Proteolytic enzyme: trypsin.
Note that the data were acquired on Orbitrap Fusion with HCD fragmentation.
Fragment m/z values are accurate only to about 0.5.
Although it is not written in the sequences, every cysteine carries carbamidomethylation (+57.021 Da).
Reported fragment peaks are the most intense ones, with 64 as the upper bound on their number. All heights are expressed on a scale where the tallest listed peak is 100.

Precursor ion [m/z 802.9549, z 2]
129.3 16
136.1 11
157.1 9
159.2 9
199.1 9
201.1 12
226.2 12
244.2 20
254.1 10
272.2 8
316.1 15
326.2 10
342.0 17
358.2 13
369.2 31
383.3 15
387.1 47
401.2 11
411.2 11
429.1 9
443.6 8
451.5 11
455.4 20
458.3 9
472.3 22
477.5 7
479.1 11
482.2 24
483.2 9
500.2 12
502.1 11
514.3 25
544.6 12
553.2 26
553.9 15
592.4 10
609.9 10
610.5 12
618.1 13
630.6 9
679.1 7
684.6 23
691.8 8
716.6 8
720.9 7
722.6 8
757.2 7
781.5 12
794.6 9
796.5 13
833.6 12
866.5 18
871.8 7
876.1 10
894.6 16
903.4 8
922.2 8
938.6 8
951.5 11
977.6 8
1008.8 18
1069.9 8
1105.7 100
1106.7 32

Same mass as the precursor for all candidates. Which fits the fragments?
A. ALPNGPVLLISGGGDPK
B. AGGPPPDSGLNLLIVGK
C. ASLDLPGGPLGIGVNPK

C, which is ASLDLPGGPLGIGVNPK.

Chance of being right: 0.99
Explained peaks: 1105.7 y12+, 387.1 b4+, 1106.7 y12+ iso1, 369.2 b4-H2O+, 514.3 y5+, 482.2 b5-H2O+, 684.6 y7+, 472.3 a5+, 244.2 y2+ or a3+, 1008.8 y11+, 894.6 y9+, 358.2 y3+, 500.2 b5+, 226.2 y2-H2O+, 951.5 y10+, 254.1 b3-H2O+, 609.9 y13++, 483.2 b5-H2O+ iso1, 159.2 b2+, 272.2 b3+, 903.4 b10-H2O+